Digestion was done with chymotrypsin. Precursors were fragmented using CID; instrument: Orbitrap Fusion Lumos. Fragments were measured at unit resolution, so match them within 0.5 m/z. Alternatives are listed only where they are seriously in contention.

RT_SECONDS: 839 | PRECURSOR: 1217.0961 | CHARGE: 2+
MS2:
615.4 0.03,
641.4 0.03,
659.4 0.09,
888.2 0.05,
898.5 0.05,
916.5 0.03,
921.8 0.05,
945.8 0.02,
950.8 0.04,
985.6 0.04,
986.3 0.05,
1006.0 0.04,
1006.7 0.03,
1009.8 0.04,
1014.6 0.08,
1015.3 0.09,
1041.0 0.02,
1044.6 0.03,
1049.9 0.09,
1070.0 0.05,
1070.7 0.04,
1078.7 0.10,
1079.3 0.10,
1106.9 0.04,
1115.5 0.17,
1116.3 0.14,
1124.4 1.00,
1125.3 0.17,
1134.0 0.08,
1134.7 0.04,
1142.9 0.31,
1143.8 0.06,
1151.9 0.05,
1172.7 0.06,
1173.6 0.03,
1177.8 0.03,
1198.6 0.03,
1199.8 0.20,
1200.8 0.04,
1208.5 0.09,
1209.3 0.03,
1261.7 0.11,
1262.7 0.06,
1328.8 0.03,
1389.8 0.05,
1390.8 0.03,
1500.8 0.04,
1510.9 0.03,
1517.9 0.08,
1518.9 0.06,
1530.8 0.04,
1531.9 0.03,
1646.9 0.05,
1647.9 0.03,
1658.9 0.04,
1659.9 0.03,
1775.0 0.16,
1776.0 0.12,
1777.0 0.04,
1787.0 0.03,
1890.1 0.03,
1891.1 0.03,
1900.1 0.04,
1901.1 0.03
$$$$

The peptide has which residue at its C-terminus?
Residue: methionine (M).

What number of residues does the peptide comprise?
It has 20 residues.

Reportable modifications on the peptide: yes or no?
No, there is none to report.

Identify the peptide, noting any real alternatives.
ADTQKDKEQKRMAQQLQQQM [99%]

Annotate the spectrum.
641.4: b6-H2O
659.4: b6
888.2: y14++
898.5: b8-H2O
916.5: b8
1009.8: y16++
1014.6: b17++
1044.6: b9
1078.7: b18++
1124.4: y18++
1142.9: b19++
1172.7: b10
1173.6: b10 13C
1261.7: y10
1262.7: y10 13C
1328.8: b11
1389.8: y11
1390.8: y11 13C
1500.8: y12-NH3
1517.9: y12
1518.9: y12 13C
1530.8: b13
1531.9: b13 13C
1646.9: y13
1647.9: y13 13C
1658.9: b14
1659.9: b14 13C
1775.0: y14
1776.0: y14 13C
1787.0: b15
1890.1: y15
1891.1: y15 13C
1900.1: b16
1901.1: b16 13C